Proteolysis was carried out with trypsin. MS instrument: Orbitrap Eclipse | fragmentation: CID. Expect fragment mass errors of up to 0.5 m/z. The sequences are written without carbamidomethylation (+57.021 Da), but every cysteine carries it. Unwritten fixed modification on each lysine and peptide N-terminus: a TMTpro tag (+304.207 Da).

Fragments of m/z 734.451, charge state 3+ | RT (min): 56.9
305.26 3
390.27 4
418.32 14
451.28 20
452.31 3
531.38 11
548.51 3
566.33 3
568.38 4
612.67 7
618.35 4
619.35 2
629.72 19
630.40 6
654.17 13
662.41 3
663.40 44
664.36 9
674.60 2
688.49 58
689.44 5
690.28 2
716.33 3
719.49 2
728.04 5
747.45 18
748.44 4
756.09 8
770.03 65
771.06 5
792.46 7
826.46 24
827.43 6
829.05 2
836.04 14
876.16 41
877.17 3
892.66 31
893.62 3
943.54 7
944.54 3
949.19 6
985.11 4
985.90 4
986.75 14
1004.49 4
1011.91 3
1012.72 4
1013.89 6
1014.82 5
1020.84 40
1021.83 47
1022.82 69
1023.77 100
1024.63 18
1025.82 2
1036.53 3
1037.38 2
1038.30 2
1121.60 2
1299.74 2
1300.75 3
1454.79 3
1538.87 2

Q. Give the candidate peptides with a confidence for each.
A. IISEPVKYPDK
Probability: 0.99

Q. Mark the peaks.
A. a1 (390.27); b1 (418.32); y1 (451.28); y1 isotope (452.31); b2 (531.38); y2 (566.33); b3 (618.35); b3 isotope (619.35); y5++ (629.72); y3 (663.40); y3 isotope (664.36); b7++ (688.49); y7++ (728.04); b4 (747.45); b4 isotope (748.44); b8++ (770.03); y8++ (792.46); y4 (826.46); y4 isotope (827.43); y9++ (836.04); b10++ (876.16); y10++ (892.66); b6 (943.54); b6 isotope (944.54); y7 (1454.79); b8 (1538.87)

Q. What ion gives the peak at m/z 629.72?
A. Ion y5++ is the peak at m/z 629.72: the last 5 residues (KYPDK), charge 2+.

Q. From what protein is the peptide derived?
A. Rhodopsin kinase GRK1 (GRK1, Q15835), residues 408 to 418.

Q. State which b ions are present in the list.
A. b1, b2, b3, b4, b6, b7, b8 and b10.